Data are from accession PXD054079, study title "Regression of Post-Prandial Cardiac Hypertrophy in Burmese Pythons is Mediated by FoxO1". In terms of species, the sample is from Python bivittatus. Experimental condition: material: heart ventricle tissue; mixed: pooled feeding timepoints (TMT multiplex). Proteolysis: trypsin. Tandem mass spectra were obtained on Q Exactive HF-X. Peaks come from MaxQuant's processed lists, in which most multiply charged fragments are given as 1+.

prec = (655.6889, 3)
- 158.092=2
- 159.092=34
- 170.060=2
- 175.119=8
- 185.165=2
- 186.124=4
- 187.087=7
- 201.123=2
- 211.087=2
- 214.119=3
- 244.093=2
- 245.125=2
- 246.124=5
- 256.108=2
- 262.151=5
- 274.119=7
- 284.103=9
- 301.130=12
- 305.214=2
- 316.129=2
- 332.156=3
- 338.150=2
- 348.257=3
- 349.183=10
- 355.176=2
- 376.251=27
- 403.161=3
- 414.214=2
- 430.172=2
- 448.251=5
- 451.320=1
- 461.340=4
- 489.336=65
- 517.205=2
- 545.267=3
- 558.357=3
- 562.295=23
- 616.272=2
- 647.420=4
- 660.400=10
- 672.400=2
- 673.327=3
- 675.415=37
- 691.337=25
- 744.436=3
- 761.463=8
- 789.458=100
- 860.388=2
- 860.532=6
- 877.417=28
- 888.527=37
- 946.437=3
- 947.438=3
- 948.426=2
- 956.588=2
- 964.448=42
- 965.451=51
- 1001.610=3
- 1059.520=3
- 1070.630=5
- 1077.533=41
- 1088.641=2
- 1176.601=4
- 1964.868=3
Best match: (+304.21)-AIWNVISWENVSSR
Confidence: 0.99
Monoisotopic mass: 1964.0441 Da | Error: +0.4 ppm | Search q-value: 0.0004 | From protein: Superoxide dismutase (SOD2, A0A9F2R8W7) | Protein positions: 207-220 | Species: Python bivittatus | Stretches of unproven order: none
Marked peaks:
ion	m/z
y1-NH3	158.09
immonium W	159.09
y1	175.12
int NV-CO	186.12
int IS	201.12
int NV	214.12
int EN	244.09
y2-NH3	245.13
int SW-CO	246.12
int SW-H2O	256.11
y2	262.15
int SW	274.12
int WN	301.13
tag ion	305.21
int WE	316.13
y3-NH3	332.16
a1	348.26
y3	349.18
b1	376.25
int SWE	403.16
int IWN	414.21
int WEN	430.17
y4	448.25
a2	461.34
b2	489.34
int SWEN	517.21
y5-NH3	545.27
y5	562.30
a3	647.42
y6-H2O	673.33
b3	675.42
y6	691.34
a4	761.46
b4	789.46
y7-NH3	860.39
a5	860.53
y7	877.42
b5	888.53
y8-H2O	946.44
y8-H2O isotope	947.44
y8	964.45
b6	1001.61
y9-H2O	1059.52
b7-H2O	1070.63
y9	1077.53
b7	1088.64
y10	1176.60